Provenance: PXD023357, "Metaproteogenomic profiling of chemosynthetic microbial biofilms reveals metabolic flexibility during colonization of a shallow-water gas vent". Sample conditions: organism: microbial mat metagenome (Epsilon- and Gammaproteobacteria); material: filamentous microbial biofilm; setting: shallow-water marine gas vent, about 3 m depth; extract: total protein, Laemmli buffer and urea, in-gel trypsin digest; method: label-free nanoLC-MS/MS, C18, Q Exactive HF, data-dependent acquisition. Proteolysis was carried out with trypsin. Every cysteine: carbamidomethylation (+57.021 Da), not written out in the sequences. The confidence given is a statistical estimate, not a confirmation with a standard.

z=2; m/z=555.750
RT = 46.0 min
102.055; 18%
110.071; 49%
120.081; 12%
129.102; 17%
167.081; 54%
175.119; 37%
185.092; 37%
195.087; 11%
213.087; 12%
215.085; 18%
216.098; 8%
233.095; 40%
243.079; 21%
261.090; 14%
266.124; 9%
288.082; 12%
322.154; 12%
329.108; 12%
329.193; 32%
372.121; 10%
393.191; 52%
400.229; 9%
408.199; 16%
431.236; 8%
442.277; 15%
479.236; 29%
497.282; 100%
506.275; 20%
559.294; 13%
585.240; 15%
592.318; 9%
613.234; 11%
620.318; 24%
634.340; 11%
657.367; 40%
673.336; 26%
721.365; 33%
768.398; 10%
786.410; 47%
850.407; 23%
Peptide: EMETNIAM[Oxidation]R
P(correct): 99%
PTMs: oxidation on M8
Calculated mass: 1109.4845 Da
Explained intensity: 46%
Bonds covered: 7 of 8
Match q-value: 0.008
Precursor neutral mass: 1109.485 Da
Order not fixed by the main ion series: E1-M2
Peak identities: 102.06 a1 | 175.12 y1 | 233.10 a2 | 243.08 b2-18 | 261.09 b2 | 322.15 y2 | 329.19 y3-64 | 372.12 b3-18 | 393.19 y3 | 442.28 y4-64 | 506.28 y4 | 620.32 y5 | 657.37 y6-64 | 721.37 y6 | 786.41 y7-64 | 850.41 y7